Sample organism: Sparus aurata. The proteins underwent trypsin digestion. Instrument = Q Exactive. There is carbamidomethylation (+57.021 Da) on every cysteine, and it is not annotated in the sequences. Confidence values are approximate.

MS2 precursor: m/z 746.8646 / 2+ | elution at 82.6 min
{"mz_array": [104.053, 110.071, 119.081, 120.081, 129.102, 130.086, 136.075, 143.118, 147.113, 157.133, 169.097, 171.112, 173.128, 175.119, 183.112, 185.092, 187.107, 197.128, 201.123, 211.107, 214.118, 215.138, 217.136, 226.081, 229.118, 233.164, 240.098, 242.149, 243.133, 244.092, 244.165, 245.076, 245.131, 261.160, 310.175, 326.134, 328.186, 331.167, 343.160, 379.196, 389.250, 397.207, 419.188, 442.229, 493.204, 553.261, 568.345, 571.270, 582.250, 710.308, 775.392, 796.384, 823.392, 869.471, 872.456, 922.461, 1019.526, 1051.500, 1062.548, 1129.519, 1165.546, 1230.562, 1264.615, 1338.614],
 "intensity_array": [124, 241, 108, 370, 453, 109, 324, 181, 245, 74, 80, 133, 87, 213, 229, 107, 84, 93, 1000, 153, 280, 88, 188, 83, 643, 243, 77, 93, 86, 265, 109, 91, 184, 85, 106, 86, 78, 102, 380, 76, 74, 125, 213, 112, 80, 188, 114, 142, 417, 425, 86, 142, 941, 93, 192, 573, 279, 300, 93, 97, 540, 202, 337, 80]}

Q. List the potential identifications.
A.
- EVVNEVLQYRED (prob. 0.99)

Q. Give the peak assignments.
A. immonium Y (136.075), a2 (201.123), b2-H2O (211.107), internal-VN (214.118), internal-NE-H2O (226.081), b2 (229.118), internal-LQ (242.149), internal-NE (244.092), y2-H2O (245.076), b3-H2O (310.175), b3 (328.186), internal-VNE (343.160), y3 (419.188), b4 (442.229), b5-H2O (553.261), b5 (571.270), y4 (582.250), y5 (710.308), y6 (823.392), y7 (922.461), y8 (1051.500), y9 (1165.546), y10 (1264.615)

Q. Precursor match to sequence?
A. The calculated m/z equals 746.8675; accordingly, the error equals -3.9 ppm.

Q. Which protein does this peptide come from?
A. Periplakin (PPL, A0A671V0I1), residues 1291 to 1302.

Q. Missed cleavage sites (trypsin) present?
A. 1 altogether: after R10.

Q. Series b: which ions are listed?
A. b2, b3, b4 and b5.